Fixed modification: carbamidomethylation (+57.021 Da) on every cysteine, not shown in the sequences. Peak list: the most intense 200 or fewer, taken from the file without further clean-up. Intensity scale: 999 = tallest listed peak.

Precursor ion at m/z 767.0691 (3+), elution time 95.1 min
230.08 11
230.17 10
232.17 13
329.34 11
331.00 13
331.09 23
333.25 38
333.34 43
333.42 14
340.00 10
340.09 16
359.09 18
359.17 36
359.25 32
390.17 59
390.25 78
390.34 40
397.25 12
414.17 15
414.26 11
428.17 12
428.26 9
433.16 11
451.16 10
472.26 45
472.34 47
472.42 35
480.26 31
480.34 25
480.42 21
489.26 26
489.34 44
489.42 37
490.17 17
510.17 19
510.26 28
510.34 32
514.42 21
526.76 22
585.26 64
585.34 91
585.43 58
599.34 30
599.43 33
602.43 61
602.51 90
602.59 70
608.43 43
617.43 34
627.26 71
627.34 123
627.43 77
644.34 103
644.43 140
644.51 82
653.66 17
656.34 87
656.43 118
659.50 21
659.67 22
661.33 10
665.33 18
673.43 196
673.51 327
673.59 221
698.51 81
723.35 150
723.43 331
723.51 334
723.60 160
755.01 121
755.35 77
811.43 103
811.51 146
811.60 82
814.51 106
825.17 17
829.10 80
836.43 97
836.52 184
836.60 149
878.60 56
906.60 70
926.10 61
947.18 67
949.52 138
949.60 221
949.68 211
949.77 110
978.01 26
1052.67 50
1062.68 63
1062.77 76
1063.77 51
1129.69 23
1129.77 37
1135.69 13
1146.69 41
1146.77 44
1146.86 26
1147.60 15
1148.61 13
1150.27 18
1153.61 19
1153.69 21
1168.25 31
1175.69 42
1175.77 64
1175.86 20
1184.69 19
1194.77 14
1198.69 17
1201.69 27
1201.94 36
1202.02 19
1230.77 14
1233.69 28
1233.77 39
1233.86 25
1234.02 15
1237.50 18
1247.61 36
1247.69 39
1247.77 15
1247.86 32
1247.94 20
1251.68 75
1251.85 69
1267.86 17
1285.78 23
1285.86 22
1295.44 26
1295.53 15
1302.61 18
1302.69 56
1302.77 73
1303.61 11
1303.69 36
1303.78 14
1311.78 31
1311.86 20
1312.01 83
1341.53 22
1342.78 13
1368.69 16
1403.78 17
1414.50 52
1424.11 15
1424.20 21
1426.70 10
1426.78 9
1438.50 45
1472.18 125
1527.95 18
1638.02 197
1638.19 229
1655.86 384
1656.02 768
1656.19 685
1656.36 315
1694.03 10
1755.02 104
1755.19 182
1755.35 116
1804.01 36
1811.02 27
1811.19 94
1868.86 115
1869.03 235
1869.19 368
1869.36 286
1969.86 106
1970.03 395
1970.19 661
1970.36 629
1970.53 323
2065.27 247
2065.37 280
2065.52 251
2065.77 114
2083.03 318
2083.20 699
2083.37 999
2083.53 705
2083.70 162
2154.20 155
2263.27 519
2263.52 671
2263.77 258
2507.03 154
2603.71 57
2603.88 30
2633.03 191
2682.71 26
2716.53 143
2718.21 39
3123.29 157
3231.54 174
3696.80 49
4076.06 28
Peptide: SELTNVIASHTGTDTVALVGWK
ID confidence: 0.99
PTMs: none; Molecular formula: C101H163N27O34; Theoretical neutral mass: 2298.1856 Da; Precursor mass error: -0.0 ppm; Residues whose order the peaks leave open: S1-E2, I7-A8, S9-H10, G12-T13, W21-K22
Assignments:
* 2083.37 = y(20)
* 1656.02 = y(16)
* 1970.19 = y(19)
* 1869.19 = y(18)
* 673.51 = y(6)
* 2065.37 = y(20)-18
* 1638.02 = y(16)-18
* 1755.19 = y(17)
* 811.51 = b(8)-17
* 644.43 = b(6)
* 1472.18 = y(14)
* 627.34 = b(6)-17
* 1811.19 = b(18)
* 602.51 = y(5)
* 656.34 = b(13)^2
* 1312.01 = b(13)
* 390.25 = y(3)
* 926.10 = y(18)-18^2
* 585.43 = y(5)-17
* 1052.67 = b(10)
* 472.34 = y(4)-17
* 489.34 = y(4)
* 1146.77 = y(11)
* 333.34 = y(2)
* 1247.69 = y(12)
* 1129.77 = y(11)-17
* 1153.69 = b(11)
* 1527.95 = b(15)
* 1426.78 = b(14)

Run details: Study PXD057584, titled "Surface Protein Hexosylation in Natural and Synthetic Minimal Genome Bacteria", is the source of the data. Species in the dataset: Mycoplasmoides genitalium G37 and Mycoplasma mycoides subsp. capri str. GM12. Sample details: strain: JCVI-Syn3A; material: membrane-enriched cell fraction; genotype: synthetic minimal genome; medium: SP4 medium with 3 mg/mL maltose; time: stationary phase; extract: trypsin/Lys-C digest, C18 cleanup. Protein cleavage by trypsin. Mass spectrometer used: LTQ Orbitrap Velos Pro. Low-resolution MS/MS; allow 0.5 m/z on fragment masses.